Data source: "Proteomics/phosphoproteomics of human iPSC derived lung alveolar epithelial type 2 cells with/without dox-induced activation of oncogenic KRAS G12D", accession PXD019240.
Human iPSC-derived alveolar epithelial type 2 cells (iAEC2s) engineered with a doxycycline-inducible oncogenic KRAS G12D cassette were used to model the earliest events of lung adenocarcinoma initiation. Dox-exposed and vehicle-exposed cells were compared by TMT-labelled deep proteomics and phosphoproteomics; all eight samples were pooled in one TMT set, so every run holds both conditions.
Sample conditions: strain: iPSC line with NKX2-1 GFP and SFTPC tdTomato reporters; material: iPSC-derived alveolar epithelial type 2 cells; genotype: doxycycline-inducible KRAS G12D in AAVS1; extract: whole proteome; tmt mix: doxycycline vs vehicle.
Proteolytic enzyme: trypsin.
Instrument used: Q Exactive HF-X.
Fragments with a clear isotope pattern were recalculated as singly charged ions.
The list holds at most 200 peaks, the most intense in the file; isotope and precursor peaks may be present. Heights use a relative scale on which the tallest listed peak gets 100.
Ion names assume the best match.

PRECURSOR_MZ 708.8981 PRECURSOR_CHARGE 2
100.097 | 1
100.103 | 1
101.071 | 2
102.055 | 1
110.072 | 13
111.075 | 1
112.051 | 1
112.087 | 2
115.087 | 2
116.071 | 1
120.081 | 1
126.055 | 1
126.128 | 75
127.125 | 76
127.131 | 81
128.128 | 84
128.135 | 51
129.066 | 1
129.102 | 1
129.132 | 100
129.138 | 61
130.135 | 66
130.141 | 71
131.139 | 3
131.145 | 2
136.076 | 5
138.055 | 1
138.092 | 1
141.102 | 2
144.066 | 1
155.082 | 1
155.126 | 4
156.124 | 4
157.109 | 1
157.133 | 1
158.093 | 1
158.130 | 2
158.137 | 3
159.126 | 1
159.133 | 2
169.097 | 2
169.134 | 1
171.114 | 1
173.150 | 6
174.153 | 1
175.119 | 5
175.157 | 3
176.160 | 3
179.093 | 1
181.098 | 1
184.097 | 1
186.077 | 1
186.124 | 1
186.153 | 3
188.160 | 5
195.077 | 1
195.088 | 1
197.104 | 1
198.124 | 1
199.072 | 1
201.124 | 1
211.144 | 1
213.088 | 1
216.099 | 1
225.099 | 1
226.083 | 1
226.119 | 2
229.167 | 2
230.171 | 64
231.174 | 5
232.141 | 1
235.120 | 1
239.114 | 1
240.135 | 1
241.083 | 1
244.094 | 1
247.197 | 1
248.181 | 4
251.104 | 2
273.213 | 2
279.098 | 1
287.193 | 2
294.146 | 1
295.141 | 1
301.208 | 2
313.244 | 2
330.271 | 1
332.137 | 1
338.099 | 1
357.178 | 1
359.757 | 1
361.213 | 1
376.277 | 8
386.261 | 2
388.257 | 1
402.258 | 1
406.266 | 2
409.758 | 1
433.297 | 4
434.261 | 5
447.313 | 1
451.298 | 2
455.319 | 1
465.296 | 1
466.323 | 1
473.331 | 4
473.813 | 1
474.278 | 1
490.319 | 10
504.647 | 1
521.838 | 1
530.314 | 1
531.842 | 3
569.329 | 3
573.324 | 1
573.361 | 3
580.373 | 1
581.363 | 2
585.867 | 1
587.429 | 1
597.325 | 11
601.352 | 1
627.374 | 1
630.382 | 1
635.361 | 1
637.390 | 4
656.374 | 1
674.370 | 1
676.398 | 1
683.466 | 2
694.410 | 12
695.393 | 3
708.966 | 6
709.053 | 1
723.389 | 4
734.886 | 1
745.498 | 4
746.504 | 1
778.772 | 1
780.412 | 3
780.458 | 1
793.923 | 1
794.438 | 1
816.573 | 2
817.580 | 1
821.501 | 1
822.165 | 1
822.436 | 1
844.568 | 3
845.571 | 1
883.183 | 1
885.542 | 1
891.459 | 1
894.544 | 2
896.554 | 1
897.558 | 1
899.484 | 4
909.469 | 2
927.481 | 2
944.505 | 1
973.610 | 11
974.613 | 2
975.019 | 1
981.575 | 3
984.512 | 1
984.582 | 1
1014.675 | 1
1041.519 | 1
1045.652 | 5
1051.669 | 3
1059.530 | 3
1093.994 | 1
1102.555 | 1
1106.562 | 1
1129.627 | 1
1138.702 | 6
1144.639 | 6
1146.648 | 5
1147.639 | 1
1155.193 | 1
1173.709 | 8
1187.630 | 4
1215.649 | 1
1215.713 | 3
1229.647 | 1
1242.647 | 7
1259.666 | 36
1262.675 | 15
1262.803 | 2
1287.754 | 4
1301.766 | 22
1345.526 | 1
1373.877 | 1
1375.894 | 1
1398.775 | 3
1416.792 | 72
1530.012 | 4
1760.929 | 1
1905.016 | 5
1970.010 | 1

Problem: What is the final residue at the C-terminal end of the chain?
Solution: Residue: lysine (K).

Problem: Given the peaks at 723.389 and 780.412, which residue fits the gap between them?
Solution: The match is glycine (G): gap 57.023, residue mass 57.021.

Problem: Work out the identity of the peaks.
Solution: y1 376.277, y2 433.297, y3 490.319, y4 637.390, y5 694.410, y6 1051.669, y7 1138.702, y8 1301.766, b2 279.098, b4 723.389, b5 780.412, b6 927.481, b8 1041.519, b6-H2O 909.469, a2 251.104, a4 695.393, a6 899.484, p 1416.792, immonium F 120.081, immonium Y 136.076, cleaved tag 230.171, reporter ion 126.128, reporter ion 127.125, reporter ion 127.131, reporter ion 128.128, reporter ion 128.135, reporter ion 129.132, reporter ion 129.138, reporter ion 130.135, reporter ion 130.141, reporter ion 131.139, reporter ion 131.145, cleaved tag+i 231.174

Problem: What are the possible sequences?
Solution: DYSK[TMT6plex]GFGGK[TMT6plex]
Match confidence: confident

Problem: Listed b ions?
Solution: b2, b4, b5, b6 and b8.

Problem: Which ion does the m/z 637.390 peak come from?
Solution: m/z: 637.390 | Ion: y4 | Description: the last 4 residues (FGGK), charge 1+

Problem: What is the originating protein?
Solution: Src substrate cortactin (CTTN, Q14247), residues 190 to 198.